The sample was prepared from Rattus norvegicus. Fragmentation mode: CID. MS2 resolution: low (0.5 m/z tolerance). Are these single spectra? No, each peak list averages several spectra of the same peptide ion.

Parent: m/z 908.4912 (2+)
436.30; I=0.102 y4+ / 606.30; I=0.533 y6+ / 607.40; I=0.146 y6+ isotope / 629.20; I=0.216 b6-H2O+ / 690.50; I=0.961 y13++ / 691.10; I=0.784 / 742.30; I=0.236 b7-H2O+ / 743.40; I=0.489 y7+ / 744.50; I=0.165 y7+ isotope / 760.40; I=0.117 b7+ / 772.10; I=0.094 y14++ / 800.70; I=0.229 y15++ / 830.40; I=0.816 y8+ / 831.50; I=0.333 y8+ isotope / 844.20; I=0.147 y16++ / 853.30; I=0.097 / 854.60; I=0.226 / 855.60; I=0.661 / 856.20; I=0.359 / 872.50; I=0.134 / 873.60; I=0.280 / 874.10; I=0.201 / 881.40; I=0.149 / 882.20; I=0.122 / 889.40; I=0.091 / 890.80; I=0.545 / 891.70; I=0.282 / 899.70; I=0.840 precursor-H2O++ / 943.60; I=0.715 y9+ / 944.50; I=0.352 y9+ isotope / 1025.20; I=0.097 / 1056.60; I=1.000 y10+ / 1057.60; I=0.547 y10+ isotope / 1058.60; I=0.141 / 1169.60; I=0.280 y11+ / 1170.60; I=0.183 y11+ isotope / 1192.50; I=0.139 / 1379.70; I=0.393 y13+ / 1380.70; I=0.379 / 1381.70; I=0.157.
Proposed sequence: ESGYPLIILSHGLGGFR - near certain, 99%
PTMs: none
Backbone bonds with an ion: 11 of 16
Organism: Rattus norvegicus